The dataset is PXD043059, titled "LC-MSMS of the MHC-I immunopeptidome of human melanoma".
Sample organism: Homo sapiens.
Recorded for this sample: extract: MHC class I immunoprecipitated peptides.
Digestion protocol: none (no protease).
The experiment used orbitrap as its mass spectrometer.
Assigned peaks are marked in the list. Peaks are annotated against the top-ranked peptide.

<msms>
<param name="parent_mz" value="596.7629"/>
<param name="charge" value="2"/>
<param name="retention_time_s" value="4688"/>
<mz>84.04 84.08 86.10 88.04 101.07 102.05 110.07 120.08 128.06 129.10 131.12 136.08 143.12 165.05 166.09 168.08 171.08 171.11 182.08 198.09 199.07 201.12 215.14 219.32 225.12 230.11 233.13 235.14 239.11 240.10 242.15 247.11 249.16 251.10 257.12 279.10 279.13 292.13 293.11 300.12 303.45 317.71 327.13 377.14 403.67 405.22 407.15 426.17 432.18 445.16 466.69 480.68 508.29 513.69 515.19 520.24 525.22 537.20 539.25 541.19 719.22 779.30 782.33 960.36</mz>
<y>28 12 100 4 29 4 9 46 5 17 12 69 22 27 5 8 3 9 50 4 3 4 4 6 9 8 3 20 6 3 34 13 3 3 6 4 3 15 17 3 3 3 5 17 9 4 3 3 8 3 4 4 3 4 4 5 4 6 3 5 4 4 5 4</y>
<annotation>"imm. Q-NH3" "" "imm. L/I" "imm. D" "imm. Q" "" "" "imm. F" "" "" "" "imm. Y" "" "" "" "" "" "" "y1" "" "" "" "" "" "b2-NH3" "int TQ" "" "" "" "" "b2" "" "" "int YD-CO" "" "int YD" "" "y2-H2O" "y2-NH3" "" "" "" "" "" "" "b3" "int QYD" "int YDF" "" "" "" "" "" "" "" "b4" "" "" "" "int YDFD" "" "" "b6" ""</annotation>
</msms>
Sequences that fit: {"LQYDFDTQY": "secure"}
Elemental formula: C55H73N11O19
Calculated monoisotopic mass: 1191.5084 Da
Precursor mass error: +2.4 ppm
Intensity explained: 59%
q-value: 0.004
Species: Homo sapiens
Precursor neutral mass: 1191.511 Da
Order not shown by the fragments: L1-Q2, F5-D6, T7-Q8